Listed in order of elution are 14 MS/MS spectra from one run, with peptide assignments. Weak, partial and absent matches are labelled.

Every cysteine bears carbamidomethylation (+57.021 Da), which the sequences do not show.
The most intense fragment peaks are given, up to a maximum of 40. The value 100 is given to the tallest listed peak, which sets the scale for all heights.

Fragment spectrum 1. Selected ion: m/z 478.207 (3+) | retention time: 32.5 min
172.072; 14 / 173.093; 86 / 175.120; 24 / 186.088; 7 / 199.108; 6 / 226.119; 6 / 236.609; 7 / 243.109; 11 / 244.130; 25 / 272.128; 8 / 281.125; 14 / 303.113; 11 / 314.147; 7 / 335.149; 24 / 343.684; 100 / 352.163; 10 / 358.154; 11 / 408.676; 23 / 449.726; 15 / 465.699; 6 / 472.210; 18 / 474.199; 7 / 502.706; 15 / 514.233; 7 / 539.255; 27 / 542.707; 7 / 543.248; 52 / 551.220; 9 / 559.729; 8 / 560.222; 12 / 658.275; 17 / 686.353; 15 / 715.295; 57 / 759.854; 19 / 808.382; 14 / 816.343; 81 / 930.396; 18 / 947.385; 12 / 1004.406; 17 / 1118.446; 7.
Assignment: TAAANGMTGDAHCR, 99%
Labelled peaks:
  173.093 b2+
  816.343 y7+
  715.295 y6+
  543.248 y4+
  244.130 b3+
  175.120 y1+
  335.149 y2+
  408.676 y7++
  472.210 y3+
  1004.406 y9+
  658.275 y5+
  502.706 y9++
  172.072 internal-NG
  947.385 y8+
  303.113 internal-NGM
  358.154 y6++
  243.109 internal-ANG
  551.220 y10-NH3++
  272.128 y4++
  559.729 y10++
  474.199 y8++
  186.088 internal-AN
  314.147 internal-AANG
  1118.446 y10+
  236.609 y3++
  226.119 b3-H2O+

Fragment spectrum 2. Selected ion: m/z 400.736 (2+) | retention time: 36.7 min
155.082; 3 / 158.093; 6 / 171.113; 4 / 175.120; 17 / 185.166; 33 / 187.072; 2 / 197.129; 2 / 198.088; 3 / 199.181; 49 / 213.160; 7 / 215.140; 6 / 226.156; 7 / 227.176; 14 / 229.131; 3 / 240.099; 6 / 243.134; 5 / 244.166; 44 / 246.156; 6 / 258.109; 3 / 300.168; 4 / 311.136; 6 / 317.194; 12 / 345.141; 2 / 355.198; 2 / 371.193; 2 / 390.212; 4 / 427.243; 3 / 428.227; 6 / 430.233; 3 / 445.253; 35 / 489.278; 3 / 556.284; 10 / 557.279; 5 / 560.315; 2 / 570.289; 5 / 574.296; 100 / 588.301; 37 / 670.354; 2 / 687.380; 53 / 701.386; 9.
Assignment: ILEQAAR, 99%
Labelled peaks:
  574.296 y5+
  687.380 y6+
  199.181 a2+
  445.253 y4+
  175.120 y1+
  227.176 b2+
  317.194 y3+
  556.284 y5-H2O+
  428.227 y4-NH3+
  158.093 y1-NH3+
  246.156 y2+
  215.140 internal-LE-CO
  240.099 internal-EQ-H2O
  243.134 internal-LE
  300.168 y3-NH3+
  229.131 y2-NH3+
  427.243 y4-H2O+
  258.109 internal-EQ
  371.193 internal-LEQ
  670.354 y6-NH3+

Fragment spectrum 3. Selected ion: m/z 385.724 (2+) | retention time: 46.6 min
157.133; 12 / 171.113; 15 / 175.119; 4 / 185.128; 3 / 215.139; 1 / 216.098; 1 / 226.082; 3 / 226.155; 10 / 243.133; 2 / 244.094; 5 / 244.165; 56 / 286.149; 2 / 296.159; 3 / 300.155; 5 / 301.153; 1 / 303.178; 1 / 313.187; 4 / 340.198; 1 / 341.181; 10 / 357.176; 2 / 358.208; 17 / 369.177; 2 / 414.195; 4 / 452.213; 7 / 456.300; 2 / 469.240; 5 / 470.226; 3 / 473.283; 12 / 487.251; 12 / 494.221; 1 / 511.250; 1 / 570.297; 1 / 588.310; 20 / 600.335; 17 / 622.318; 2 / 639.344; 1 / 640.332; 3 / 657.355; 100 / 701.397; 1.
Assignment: IGLENPK, 99%
Labelled peaks:
  657.355 y6+
  244.165 y2+
  600.335 y5+
  358.208 y3+
  171.113 b2+
  487.251 y4+
  226.155 y2-H2O+
  341.181 y3-NH3+
  244.094 internal-EN
  469.240 y4-H2O+
  414.195 internal-GLEN
  470.226 y4-NH3+
  226.082 internal-EN-H2O
  640.332 y6-NH3+
  243.133 internal-LE
  639.344 y6-H2O+
  340.198 y3-H2O+
  216.098 internal-EN-CO
  215.139 internal-LE-CO
Looks chimeric with: ALDGLQR/2 at m/z 386.72, with y1+ 175.119, b2+ 185.128, b3+ 300.155, y2+ 303.178, b4+ 357.176, y4+ 473.283, y5+ 588.310, y6+ 701.397

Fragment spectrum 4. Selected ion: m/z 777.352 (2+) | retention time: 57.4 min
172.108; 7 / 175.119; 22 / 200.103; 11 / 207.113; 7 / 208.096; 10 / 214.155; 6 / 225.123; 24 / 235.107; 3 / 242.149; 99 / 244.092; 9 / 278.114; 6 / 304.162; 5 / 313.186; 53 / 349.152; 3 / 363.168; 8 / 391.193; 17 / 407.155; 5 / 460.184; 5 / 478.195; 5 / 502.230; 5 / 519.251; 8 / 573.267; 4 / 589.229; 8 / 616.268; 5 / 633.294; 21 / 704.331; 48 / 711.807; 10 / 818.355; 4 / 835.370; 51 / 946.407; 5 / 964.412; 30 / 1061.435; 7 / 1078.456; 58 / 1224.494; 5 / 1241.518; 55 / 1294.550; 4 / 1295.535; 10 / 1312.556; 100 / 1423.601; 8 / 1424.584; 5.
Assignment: IQAYNEMANQSER, 99%
Labelled peaks:
  1312.556 y11+
  242.149 b2+
  1078.456 y9+
  1241.518 y10+
  313.186 b3+
  835.370 y7+
  704.331 y6+
  964.412 y8+
  225.123 b2-NH3+
  175.119 y1+
  633.294 y5+
  391.193 y3+
  200.103 internal-QA
  1295.535 y11-NH3+
  711.807 y12-H2O++
  244.092 internal-NE
  519.251 y4+
  363.168 internal-QAY
  1061.435 y9-NH3+
  172.108 internal-QA-CO
  207.113 internal-AY-CO
  278.114 internal-YN
  214.155 a2+
  304.162 y2+
  946.407 y8-H2O+
  478.195 internal-AYNE
  616.268 y5-NH3+
  1224.494 y10-NH3+
  407.155 internal-YNE
  1294.550 y11-H2O+
  573.267 b5-NH3+
  235.107 internal-AY
  349.152 internal-AYN

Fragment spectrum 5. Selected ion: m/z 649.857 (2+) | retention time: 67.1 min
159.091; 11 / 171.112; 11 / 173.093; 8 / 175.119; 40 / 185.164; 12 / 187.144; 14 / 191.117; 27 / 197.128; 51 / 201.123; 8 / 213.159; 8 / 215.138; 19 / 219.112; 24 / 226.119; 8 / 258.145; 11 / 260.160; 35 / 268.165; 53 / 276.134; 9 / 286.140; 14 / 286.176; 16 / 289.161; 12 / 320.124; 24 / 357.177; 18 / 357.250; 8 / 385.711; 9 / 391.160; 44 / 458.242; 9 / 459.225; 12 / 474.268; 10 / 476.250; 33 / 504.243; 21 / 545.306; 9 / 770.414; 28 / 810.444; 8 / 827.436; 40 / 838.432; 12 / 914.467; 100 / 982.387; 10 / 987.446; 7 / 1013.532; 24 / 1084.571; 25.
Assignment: LTAVSGPQAALDR, 99%
Labelled peaks:
  914.467 y9+
  268.165 b3-H2O+
  197.128 b2-H2O+
  175.119 y1+
  827.436 y8+
  770.414 y7+
  1084.571 y11+
  1013.532 y10+
  215.138 b2+
  286.176 b3+
  187.144 a2+
  258.145 internal-AVS
  171.112 internal-AV
  474.268 y4+
  545.306 y5+
  385.711 y7++
  173.093 internal-TA
  226.119 internal-PQ

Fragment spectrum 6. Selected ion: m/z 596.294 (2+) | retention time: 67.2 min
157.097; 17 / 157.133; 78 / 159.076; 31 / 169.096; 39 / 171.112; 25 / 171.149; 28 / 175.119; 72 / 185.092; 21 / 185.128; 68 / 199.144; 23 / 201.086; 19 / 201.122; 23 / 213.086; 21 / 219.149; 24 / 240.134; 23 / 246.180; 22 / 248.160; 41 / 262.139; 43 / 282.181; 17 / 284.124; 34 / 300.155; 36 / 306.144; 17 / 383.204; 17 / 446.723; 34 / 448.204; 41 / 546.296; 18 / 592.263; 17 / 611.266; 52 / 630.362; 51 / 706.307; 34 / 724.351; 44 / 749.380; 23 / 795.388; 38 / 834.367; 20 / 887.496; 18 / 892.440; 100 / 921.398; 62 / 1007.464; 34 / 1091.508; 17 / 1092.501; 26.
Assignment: LADPALYADDK, 90%
Labelled peaks:
  892.440 y8+
  157.133 a2+
  185.128 b2+
  611.266 y5+
  724.351 y6+
  262.139 y2+
  448.204 y4+
  169.096 internal-PA
  795.388 y7+
  300.155 b3+
  446.723 y8++
  1007.464 y9+
  284.124 internal-ADP
  213.086 internal-DP
  185.092 internal-DP-CO
  282.181 internal-PAL

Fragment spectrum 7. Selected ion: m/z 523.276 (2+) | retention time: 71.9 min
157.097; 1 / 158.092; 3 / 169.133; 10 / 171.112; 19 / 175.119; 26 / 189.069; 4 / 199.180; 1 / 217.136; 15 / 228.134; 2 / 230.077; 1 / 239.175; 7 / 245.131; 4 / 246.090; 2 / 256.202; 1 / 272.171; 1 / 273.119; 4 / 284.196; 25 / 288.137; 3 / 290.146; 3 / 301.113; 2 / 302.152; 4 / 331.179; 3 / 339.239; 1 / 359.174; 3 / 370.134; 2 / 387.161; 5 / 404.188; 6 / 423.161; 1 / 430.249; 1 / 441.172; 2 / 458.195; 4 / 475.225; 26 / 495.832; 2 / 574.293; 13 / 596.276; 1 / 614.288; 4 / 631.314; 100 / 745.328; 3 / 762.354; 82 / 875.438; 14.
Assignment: GLIMGVANDR, 99%
Labelled peaks:
  631.314 y6+
  762.354 y7+
  475.225 y4+
  175.119 y1+
  284.196 b3+
  171.112 b2+
  217.136 internal-IM-CO
  875.438 y8+
  574.293 y5+
  404.188 y3+
  387.161 y3-NH3+
  302.152 internal-IMG
  614.288 y6-NH3+
  189.069 internal-MG
  245.131 internal-IM
  458.195 y4-NH3+
  273.119 y2-NH3+
  745.328 y7-NH3+
  359.174 internal-MGVA
  288.137 internal-MGV
  158.092 y1-NH3+
  290.146 y2+
  228.134 internal-GVA
  301.113 internal-AND
  157.097 internal-GV
  256.202 a3+
  230.077 internal-ND

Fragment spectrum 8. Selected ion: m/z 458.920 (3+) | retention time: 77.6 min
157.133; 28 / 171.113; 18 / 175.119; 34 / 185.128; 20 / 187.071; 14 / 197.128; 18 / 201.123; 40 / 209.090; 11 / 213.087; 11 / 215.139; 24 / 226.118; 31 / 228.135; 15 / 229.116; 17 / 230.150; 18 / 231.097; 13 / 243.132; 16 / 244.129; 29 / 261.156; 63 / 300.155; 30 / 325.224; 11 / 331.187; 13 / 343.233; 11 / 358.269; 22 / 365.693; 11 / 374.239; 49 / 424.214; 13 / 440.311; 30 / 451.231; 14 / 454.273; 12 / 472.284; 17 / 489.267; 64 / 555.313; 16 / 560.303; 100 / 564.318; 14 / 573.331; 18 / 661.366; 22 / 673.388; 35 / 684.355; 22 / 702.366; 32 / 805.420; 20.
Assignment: TKLETELADLNK, 99%
Labelled peaks:
  560.303 y5+
  489.267 y4+
  261.156 y2+
  374.239 y3+
  673.388 y6+
  702.366 b6+
  300.155 internal-LAD
  244.129 y2-NH3+
  157.133 internal-LA-CO
  215.139 internal-LE-CO
  684.355 b6-H2O+
  185.128 internal-LA
  230.150 b2+
  555.313 b5-H2O+
  243.132 internal-LE
  228.135 internal-LN
  187.071 internal-AD
  231.097 internal-ET
  325.224 b3-H2O+
  213.087 internal-ET-H2O
  343.233 b3+

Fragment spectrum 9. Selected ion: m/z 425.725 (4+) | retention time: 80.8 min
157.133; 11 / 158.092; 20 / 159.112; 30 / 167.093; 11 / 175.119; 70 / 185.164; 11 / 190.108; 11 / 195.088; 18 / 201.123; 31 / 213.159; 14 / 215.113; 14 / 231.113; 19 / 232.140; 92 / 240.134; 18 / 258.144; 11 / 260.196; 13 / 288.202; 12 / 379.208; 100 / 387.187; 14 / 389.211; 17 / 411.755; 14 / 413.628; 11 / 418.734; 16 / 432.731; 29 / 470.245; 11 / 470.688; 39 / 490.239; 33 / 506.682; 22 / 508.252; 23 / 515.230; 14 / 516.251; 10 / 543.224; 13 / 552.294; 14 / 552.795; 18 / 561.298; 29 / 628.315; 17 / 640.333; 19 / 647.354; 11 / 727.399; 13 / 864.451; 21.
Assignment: KEELGLGHLSGAEFGR, 99%
Labelled peaks:
  379.208 y3+
  232.140 y2+
  175.119 y1+
  490.239 y4-H2O+
  201.123 internal-LS
  432.731 b8++
  561.298 b11++
  508.252 y4+
  864.451 b8+
  158.092 y1-NH3+
  240.134 b2-H2O+
  552.795 b11-H2O++ isotope
  195.088 internal-GH
  215.113 y2-NH3+
  387.187 b3+
  552.294 b11-H2O++
  727.399 b7+
  190.108 y3++
  258.144 b2+
  167.093 internal-GH-CO

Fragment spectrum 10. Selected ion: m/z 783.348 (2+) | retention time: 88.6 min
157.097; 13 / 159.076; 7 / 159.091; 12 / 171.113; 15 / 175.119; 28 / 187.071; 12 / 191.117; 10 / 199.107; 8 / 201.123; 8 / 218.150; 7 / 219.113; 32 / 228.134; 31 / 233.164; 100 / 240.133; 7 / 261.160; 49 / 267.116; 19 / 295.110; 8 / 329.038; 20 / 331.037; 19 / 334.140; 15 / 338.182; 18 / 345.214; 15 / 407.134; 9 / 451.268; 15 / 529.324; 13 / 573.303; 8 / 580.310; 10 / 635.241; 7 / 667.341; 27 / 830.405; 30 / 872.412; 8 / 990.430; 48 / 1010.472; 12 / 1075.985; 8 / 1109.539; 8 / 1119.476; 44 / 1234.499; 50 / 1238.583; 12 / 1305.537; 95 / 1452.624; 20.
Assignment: IFADECYSEIYR, 99%
Labelled peaks:
  233.164 a2+
  1305.537 y10+
  1234.499 y9+
  261.160 b2+
  990.430 y7+
  1119.476 y8+
  219.113 internal-FA
  830.405 y6+
  175.119 y1+
  667.341 y5+
  1452.624 y11+
  338.182 y2+
  451.268 y3+
  334.140 internal-FAD
  187.071 internal-AD
  580.310 y4+
  191.117 internal-FA-CO
  159.076 internal-AD-CO

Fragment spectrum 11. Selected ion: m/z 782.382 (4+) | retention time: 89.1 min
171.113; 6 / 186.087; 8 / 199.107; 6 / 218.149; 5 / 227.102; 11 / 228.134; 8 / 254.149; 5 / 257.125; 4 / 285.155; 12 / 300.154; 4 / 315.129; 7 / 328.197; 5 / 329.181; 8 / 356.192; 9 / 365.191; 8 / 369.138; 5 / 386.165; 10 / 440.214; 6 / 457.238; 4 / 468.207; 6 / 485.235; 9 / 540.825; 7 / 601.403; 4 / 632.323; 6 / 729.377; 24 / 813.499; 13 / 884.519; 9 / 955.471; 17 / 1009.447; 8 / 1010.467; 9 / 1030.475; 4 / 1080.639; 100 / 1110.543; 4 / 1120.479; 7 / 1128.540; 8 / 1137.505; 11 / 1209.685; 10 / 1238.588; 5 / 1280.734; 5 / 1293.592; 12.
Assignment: KDPELETVTDPMSETKQELPEPAVDEAK, 60%
Labelled peaks:
  729.377 y7+
  955.471 y9+
  227.102 b2-NH3+
  329.181 y3-H2O+
  1128.540 b10+
  365.191 y7++
  632.323 y6+
  218.149 y2+
Looks chimeric with: VANAEPVAPDLVLTR/2 at m/z 782.94, with b2+ 171.113, b3+ 285.155, b4+ 356.192, b5+ 485.235, y5+ 601.403, y8+ 884.519, y10+ 1080.639, y11+ 1209.685

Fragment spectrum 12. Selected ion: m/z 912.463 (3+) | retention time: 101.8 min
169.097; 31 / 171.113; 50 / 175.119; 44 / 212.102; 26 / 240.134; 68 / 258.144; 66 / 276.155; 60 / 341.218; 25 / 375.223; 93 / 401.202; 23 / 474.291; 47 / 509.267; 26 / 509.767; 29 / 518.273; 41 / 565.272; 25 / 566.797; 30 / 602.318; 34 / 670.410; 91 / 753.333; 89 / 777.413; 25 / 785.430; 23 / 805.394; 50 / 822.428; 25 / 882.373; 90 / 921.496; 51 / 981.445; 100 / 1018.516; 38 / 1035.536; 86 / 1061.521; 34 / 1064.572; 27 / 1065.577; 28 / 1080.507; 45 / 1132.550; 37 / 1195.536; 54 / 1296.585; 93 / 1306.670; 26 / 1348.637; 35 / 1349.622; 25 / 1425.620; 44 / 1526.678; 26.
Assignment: QVAMHIAAVNPAALSEAEM[+15.9949]DPVVVEK, 99%
Labelled peaks:
  375.223 y3+
  670.410 y6+
  1035.536 b10+
  240.134 internal-PAA
  258.144 y2-H2O+
  276.155 y2+
  921.496 b9+
  805.394 b8-NH3+
  474.291 y4+
  518.273 b10++
  1018.516 b10-NH3+
  1132.550 y10+
  1348.637 y12+
  602.318 b12++
  1061.521 y9+
  169.097 internal-PA
  566.797 b11++
  509.767 b10-H2O++ isotope
  212.102 internal-NP
  509.267 b10-H2O++
  822.428 b8+
  785.430 y7+
Looks chimeric with: GLETETDVVEGMQFDR/2 at m/z 913.42, with b2+ 171.113, y1+ 175.119, b4+ 401.202, y4+ 565.272, y6+ 753.333, y7+ 882.373, y8+ 981.445, y9+ 1080.507, y10+ 1195.536, y11+ 1296.585, y12+ 1425.620, y13+ 1526.678

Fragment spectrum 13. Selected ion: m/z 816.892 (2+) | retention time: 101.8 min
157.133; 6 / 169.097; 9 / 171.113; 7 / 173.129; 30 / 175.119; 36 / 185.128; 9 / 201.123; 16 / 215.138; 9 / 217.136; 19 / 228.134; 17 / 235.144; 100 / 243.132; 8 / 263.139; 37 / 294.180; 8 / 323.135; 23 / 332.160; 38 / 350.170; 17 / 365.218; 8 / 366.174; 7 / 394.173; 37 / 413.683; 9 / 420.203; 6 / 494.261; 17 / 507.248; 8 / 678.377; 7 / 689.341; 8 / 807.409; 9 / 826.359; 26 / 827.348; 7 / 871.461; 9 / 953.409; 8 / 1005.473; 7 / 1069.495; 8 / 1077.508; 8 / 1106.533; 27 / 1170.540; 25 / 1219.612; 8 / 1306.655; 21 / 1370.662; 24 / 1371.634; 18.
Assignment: YVSITDM[+15.9949]EALEAFK, 99%
Labelled peaks:
  235.144 a2+
  332.160 b3-H2O+
  263.139 b2+
  173.129 internal-SI-CO
  1106.533 y10-CH4SO+
  826.359 b7+
  1170.540 y10+
  1370.662 y12+
  1306.655 y12-CH4SO+
  350.170 b3+
  494.261 y4+
  201.123 internal-SI
  807.409 y7+
  185.128 internal-AL
  215.138 internal-IT
  1069.495 y9+
  294.180 y2+
  1219.612 y11-CH4SO+
  365.218 y3+
  243.132 internal-LE
  678.377 y6+
  157.133 internal-AL-CO

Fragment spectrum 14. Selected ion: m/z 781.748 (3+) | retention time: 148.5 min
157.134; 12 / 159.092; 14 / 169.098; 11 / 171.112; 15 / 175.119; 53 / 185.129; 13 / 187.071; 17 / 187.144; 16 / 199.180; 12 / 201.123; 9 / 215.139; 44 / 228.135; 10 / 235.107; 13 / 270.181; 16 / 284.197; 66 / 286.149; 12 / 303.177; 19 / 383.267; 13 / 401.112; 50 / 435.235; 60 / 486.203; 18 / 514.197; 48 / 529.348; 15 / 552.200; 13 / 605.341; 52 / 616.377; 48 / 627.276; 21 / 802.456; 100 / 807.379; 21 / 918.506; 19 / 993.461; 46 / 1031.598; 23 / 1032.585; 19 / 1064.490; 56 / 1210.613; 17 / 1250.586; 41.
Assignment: IGIVPASDTGAVEM[+15.9949]ALWSLLGAR, 90%
Labelled peaks:
  802.456 y7+
  284.197 b3+
  175.119 y1+
  616.377 y6+
  303.177 y3+
  270.181 internal-GIV
  529.348 y5+
  171.112 b2+
  159.092 immonium W
  383.267 b4+
  286.149 y3-NH3+
  228.135 internal-GAV

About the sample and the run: Organisms in this study: Alteromonas macleodii and Ruegeria pomeroyi DSS-3. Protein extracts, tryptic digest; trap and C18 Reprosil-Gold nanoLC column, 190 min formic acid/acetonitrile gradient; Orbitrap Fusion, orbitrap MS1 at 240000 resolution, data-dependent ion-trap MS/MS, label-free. Sample conditions: strain: DSS-3; material: cells; medium: acetate. Peptides were produced with trypsin as the protease. The instrument in this experiment was Orbitrap Fusion.